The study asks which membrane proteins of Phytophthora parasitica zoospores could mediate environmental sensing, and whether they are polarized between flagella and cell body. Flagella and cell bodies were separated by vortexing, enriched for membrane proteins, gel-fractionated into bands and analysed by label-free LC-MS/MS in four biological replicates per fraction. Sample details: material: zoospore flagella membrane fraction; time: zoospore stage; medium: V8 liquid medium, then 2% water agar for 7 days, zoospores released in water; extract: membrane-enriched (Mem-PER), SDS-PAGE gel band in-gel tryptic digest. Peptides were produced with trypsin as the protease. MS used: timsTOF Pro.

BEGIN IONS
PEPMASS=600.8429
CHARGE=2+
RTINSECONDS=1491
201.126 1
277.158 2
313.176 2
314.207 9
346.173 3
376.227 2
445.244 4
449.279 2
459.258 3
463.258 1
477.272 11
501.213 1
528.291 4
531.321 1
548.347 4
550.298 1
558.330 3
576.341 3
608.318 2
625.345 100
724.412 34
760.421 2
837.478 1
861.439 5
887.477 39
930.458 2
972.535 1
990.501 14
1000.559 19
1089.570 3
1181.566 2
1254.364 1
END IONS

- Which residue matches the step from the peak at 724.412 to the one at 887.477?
  Gap 163.065: tyrosine (Y), residue mass 163.063.

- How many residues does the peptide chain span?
  Residues: 11.

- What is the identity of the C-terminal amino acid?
  Residue: arginine (R).

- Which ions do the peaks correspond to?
  528.291 is y5; 625.345 is y6 +P; 313.176 is y6²⁺; 724.412 is y7 +V; 887.477 is y8 +Y; 1000.559 is y9 +L; 201.126 is b2 +SI; 314.207 is b3 +L; 477.272 is b4 +Y; 576.341 is b5 +V; 608.318 is y6-NH3; 459.258 is b4-H2O; 558.330 is b5-H2O; 449.279 is a4; 548.347 is a5; 277.158 is int LY; 376.227 is int LYV

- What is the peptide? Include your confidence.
  SILYVPGQAPR, near certain, 99%